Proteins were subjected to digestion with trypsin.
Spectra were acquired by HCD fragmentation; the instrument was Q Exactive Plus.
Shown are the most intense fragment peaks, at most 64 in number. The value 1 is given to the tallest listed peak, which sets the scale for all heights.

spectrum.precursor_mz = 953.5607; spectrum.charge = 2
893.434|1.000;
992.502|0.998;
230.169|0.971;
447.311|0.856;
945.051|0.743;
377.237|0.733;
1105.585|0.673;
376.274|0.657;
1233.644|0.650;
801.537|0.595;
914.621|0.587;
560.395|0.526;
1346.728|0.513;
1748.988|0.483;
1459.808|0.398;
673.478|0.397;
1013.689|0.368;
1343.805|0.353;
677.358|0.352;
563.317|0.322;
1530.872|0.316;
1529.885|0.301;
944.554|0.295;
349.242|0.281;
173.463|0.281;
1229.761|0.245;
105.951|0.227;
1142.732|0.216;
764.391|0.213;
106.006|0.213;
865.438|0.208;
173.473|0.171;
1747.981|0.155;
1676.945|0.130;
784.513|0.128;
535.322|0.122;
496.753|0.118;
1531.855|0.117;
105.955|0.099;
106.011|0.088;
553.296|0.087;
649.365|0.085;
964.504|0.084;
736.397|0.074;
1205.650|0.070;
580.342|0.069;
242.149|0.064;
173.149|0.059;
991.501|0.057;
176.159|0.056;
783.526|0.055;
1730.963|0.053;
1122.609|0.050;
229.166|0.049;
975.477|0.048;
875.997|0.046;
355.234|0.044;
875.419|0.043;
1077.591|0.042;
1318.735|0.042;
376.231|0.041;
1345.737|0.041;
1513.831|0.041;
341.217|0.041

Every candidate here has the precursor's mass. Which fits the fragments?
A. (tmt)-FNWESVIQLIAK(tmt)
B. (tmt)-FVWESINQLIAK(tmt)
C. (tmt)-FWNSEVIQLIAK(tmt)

Choose C, (tmt)-FWNSEVIQLIAK(tmt).

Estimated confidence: 0.99
Peaks accounted for: intact tag = 230.169 | int IQ = 242.149 | int VIQ = 341.217 | a1 = 349.242 | int IQL = 355.234 | y1 = 376.274 | b1 = 377.237 | y2 = 447.311 | a2 = 535.322 | y3 = 560.395 | b2 = 563.317 | a3 = 649.365 | y4 = 673.478 | b3 = 677.358 | a4 = 736.397 | b4 = 764.391 | y5-NH3 = 784.513 | y5 = 801.537 | a5 = 865.438 | b5-H2O = 875.419 | b5 = 893.434 | y6 = 914.621 | parent-H2O^2 = 944.554 | parent-NH3^2 = 945.051 | a6 = 964.504 | b6-NH3 = 975.477 | b6 = 992.502 | y7 = 1013.689 | a7 = 1077.591 | b7 = 1105.585 | y8 = 1142.732 | a8 = 1205.650 | y9 = 1229.761 | b8 = 1233.644 | a9 = 1318.735 | y10 = 1343.805 | b9 = 1346.728 | b10 = 1459.808 | b11-NH3 = 1513.831 | y11 = 1529.885